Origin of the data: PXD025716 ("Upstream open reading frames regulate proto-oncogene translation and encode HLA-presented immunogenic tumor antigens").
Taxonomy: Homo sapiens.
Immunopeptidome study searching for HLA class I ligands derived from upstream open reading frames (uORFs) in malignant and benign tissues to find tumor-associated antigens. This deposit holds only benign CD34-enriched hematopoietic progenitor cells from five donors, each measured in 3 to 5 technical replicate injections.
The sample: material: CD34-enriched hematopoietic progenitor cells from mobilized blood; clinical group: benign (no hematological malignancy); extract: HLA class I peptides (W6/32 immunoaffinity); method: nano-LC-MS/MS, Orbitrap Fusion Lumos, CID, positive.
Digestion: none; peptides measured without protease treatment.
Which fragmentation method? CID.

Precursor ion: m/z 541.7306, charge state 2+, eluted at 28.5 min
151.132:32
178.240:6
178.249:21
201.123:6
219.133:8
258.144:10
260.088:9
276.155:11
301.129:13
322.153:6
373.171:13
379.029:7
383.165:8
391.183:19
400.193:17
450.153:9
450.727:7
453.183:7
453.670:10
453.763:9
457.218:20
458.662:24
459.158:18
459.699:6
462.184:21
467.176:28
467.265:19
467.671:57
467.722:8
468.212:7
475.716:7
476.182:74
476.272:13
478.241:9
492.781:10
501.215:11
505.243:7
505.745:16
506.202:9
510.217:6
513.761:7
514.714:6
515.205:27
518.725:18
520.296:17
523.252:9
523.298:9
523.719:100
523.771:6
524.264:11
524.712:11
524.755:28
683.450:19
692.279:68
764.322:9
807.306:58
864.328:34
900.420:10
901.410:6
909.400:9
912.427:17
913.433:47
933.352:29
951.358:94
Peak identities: y2-18 at 201.123, y2 at 219.133, y3-18 at 258.144, DGS internal at 260.088, y3 at 276.155, b2 at 301.129, y4-18 at 373.171, y4 at 391.183, b8-18^2 at 467.176, b8-17^2 at 467.671, b8^2 at 476.182, b5 at 692.279, y7-18 at 764.322, b6 at 807.306, b7 at 864.328, b8-18 at 933.352, b8 at 951.358
Match: YHNNYDGSL (confident, 99%)
PTMs: none
Formula: C47H63N13O17
Monoisotopic mass: 1081.4465 Da
Explained intensity: 43%
Source protein: DNA replication licensing factor MCM2 (MCM2, P49736)
Protein's organism: Homo sapiens
Stretches of unproven order: Y1-H2, N3-Y5